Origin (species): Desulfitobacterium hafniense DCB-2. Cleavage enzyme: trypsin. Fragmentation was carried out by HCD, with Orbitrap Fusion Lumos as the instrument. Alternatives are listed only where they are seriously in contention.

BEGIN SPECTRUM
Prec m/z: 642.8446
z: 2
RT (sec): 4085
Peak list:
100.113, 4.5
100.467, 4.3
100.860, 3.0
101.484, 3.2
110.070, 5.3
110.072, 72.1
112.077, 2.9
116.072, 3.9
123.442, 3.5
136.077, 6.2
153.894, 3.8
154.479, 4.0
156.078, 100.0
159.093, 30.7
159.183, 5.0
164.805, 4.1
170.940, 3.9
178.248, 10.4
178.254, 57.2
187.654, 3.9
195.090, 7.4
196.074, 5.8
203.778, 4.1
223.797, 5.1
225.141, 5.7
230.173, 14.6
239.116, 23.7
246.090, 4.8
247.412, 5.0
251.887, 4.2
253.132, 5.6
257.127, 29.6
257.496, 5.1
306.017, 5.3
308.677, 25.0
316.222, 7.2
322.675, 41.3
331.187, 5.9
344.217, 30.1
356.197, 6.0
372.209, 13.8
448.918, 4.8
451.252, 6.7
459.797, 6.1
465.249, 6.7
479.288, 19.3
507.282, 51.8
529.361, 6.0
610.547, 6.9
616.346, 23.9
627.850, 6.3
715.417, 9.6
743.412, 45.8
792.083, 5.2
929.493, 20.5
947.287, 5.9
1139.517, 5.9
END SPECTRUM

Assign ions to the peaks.
156.078 -> y1 +H | 257.127 -> y2 +T | 356.197 -> y3 +V | 344.217 -> b1 +[TMT6plex]-N | 507.282 -> b2 +Y | 743.412 -> b4 +HV | 372.209 -> b4(2+) | 929.493 -> b5 +W | 465.249 -> b5(2+) | 239.116 -> y2-18 | 316.222 -> a1 | 479.288 -> a2 | 616.346 -> a3 | 715.417 -> a4 | 110.072 -> imm H | 136.077 -> imm Y | 159.093 -> imm W | 230.173 -> tag ion

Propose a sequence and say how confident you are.
  [TMT6plex]-NYHVWVTH | 99%